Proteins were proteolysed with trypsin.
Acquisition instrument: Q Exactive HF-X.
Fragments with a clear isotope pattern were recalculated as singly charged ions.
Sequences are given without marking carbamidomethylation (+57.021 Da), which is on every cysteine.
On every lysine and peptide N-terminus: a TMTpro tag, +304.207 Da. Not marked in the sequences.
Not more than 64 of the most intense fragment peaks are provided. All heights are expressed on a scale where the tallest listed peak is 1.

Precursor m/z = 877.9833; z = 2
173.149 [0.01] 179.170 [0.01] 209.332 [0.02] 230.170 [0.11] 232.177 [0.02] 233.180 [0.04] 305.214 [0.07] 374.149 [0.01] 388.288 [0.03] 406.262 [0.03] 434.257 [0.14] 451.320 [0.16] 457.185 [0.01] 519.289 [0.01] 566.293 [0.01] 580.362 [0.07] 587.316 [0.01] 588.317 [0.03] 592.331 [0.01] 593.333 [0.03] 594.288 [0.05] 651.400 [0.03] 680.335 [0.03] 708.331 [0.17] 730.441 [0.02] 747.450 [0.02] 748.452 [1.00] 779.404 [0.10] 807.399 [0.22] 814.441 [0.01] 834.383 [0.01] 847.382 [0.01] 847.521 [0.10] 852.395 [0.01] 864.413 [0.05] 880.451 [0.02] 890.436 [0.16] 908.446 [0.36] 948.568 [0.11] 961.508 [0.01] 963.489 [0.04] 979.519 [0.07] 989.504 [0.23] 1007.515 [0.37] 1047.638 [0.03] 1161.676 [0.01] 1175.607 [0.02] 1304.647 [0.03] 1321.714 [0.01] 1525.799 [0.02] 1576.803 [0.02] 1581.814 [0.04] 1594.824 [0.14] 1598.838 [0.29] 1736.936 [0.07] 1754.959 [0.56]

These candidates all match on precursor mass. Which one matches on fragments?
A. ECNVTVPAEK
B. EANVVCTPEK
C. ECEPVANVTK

Choice A, ECNVTVPAEK. Series b and y, matched ions: 17 for A, 7 for B and 6 for C.

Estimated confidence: confident
Labelled peaks:
305.214,whole tag
374.149,int CNV
406.262,a1
434.257,b1
451.320,y1
566.293,a2
580.362,y2
594.288,b2
651.400,y3
680.335,a3
708.331,b3
730.441,y4-H2O
748.452,y4
779.404,a4
807.399,b4
847.521,y5
880.451,a5
890.436,b5-H2O
908.446,b5
948.568,y6
979.519,a6
989.504,b6-H2O
1007.515,b6
1047.638,y7
1161.676,y8
1175.607,b8
1304.647,b9
1321.714,y9
1754.959,parent